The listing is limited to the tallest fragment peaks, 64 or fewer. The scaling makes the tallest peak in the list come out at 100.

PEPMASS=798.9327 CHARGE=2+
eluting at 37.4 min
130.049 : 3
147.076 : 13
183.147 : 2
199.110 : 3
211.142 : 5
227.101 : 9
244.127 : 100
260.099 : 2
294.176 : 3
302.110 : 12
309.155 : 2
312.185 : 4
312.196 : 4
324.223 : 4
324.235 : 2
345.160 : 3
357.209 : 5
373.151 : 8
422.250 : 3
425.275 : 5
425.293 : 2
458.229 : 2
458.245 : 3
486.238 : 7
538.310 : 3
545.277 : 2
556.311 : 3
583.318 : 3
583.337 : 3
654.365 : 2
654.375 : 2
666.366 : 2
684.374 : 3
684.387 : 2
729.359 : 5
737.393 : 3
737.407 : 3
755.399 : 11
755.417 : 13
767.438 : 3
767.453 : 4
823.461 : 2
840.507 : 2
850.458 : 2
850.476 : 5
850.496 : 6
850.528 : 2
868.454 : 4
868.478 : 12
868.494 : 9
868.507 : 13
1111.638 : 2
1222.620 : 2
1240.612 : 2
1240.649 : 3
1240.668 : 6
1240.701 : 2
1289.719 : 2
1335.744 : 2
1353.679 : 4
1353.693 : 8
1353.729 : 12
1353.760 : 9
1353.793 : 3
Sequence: TPLLMQALPM[+15.9949]GALPQ (high)
Precursor mass error: +5.8 ppm
Backbone bonds with an ion: 10 of 14
Source protein: HLA class II histocompatibility antigen gamma chain (CD74, P04233)
Residues: 111-125
Observed mass: 1595.851 Da
Residues whose order the peaks leave open: T1-P2, P9-A12
Matched peaks: [(130.049, "y1-NH3"), (147.076, "y1"), (183.147, "PL-CO internal"), (199.110, "b2"), (211.142, "PL internal"), (227.101, "y2-NH3"), (244.127, "y2"), (294.176, "b3-H2O"), (312.196, "b3"), (324.223, "PLL internal"), (357.209, "y3"), (373.151, "PM[+15.9949]GA internal"), (425.275, "b4"), (486.238, "PM[+15.9949]GAL internal"), (538.310, "b5-H2O"), (556.311, "b5"), (583.318, "PLLMQ internal"), (654.365, "PLLMQA internal"), (666.366, "b6-H2O"), (684.374, "b6"), (729.359, "y7"), (737.407, "b7-H2O"), (755.417, "b7"), (840.507, "a8"), (850.476, "b8-H2O"), (868.494, "b8"), (1222.620, "b12-H2O"), (1240.649, "b12"), (1289.719, "b13-CH4SO"), (1335.744, "b13-H2O"), (1353.729, "b13")]

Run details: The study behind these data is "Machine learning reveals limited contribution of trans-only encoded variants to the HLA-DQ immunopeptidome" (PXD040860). Sample source (organism): Homo sapiens. Experimental condition: run type: fraction series; strain: IHW09013; material: HLA-homozygous B lymphoblastoid cells; medium: RPMI with 15% fetal bovine serum and sodium pyruvate; extract: HLA-DQ-bound peptides (SPVL3 antibody affinity eluate); fraction: RP-HPLC fraction 26. No protease digestion was performed before the peptides were measured. These spectra were measured on TripleTOF 5600.